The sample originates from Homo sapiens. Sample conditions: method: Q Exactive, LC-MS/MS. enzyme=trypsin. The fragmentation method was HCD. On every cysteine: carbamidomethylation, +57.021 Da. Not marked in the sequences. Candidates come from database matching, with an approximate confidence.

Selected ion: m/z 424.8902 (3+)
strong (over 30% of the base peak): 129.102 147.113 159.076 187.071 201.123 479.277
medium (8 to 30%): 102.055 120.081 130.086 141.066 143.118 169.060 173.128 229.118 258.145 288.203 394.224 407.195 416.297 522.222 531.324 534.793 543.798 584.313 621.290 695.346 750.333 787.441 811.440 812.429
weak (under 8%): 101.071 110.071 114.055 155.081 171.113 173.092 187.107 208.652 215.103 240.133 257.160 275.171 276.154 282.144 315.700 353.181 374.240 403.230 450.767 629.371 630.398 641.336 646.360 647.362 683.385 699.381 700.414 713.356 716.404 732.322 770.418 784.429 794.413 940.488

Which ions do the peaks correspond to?
147.113: y1, 275.171: y2, 374.240: y3, 716.404: y6, 787.441: y7, 394.224: y7 2+, 450.767: y8 2+, 479.277: y9 2+, 543.798: y10 2+, 187.071: b2, 129.102: y1-H2O, 130.086: y1-NH3, 257.160: y2-H2O, 258.145: y2-NH3, 699.381: y6-NH3, 770.418: y7-NH3, 534.793: y10-H2O 2+, 169.060: b2-H2O, 159.076: a2, 143.118: internal-GL-CO, 171.113: internal-GL, 187.107: internal-DV-CO, 215.103: internal-DV, 101.071: Imm-Q, 102.055: Imm-E

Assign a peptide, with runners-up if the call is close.
DAEGLAARDVQK, very strong